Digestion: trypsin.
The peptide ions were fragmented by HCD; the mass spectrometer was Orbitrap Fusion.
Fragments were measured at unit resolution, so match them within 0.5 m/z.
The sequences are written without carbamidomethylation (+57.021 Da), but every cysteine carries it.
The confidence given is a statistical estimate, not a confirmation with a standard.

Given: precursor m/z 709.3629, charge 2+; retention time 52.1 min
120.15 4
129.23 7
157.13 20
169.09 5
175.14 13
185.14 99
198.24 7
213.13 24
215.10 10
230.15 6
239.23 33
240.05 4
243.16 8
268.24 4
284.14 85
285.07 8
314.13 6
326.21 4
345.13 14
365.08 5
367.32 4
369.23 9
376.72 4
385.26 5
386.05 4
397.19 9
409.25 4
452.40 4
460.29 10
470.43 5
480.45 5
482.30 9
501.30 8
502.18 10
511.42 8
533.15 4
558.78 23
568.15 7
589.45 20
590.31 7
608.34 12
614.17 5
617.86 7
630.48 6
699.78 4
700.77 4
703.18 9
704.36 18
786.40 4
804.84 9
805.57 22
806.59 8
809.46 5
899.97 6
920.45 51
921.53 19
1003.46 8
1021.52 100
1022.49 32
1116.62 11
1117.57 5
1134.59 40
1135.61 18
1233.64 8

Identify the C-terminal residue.
R (arginine).

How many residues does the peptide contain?
It has 13 residues.

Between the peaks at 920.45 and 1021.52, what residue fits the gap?
A gap of 101.07 fits threonine (T), residue mass 101.05.

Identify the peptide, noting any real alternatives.
#1 LAVLTDTDEDAVR | secure

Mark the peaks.
ion	m/z
a2 or y1-H2O	157.13
y1	175.14
b2	185.14
b3	284.14
y3	345.13
a4	369.23
b4	397.19
y4	460.29
a5	470.43
b5-H2O	480.45
y9^2	511.42
y10-H2O^2	558.78
y5	589.45
y5 M+1	590.31
y11-H2O^2	608.34
y6	704.36
y7	805.57
y7 M+1	806.59
y8	920.45
y8 M+1	921.53
y9-H2O	1003.46
y9	1021.52
y9 M+1	1022.49
a11 or y10-H2O	1116.62
y10	1134.59
y10 M+1	1135.61
y11	1233.64

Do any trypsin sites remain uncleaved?
No missed sites.

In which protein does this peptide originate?
Carbamoyl phosphate synthase large chain (carB, A0AAX3WIG1), residues 557 to 569; it is shared, with other genes numbering 1.